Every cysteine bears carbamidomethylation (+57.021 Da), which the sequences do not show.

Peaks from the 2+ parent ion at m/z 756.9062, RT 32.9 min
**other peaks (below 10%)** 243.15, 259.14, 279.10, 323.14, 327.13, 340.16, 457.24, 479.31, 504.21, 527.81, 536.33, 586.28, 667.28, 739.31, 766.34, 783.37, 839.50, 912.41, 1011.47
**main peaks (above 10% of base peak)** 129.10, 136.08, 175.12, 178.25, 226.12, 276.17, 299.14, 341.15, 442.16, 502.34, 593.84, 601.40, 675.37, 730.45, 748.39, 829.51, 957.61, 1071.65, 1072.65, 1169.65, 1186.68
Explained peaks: y(1) +R (175.12), y(2) +T (276.17), y(4) +LI (502.34), y(5) +V (601.40), y(6) +E (730.45), y(7) +V (829.51), y(8) +K (957.61), y(8) 2+ (479.31), y(9) +N (1071.65), y(9) 2+ (536.33), y(10) +D (1186.68), y(10) 2+ (593.84), y(11) 2+ +Y (675.37), b(2) +YY (327.13), b(3) +D (442.16), b(6) +NKV (783.37), b(7) +E (912.41), b(8) +V (1011.47), y(2)-NH3 (259.14), y(9)-NH3 2+ (527.81), y(10)-NH3 (1169.65), b(5)-NH3 (667.28), b(6)-NH3 (766.34), a(2) (299.14), prec-NH3 2+ (748.39), NK internal (243.15), YD internal (279.10), DNKV internal (457.24), imm Y (136.08), y(9) isotope (1072.65)
Possible identities:
1. YYDNKVEVLITR, firm
Calculated mass: 1511.7984 Da
Share of listed intensity explained: 87%
Backbone bonds with an ion: 10 of 11
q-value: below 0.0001
Observed mass: 1511.798 Da

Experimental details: The sample was obtained from Prevotella intermedia ATCC 25611 = DSM 20706. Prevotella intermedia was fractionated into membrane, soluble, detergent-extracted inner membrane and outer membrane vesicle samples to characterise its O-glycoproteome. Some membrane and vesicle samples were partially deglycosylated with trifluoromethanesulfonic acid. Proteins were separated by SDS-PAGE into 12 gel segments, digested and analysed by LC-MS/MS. Experimental condition: strain: ATCC 25611. Protease used: trypsin. Spectrometer: Orbitrap Fusion Lumos.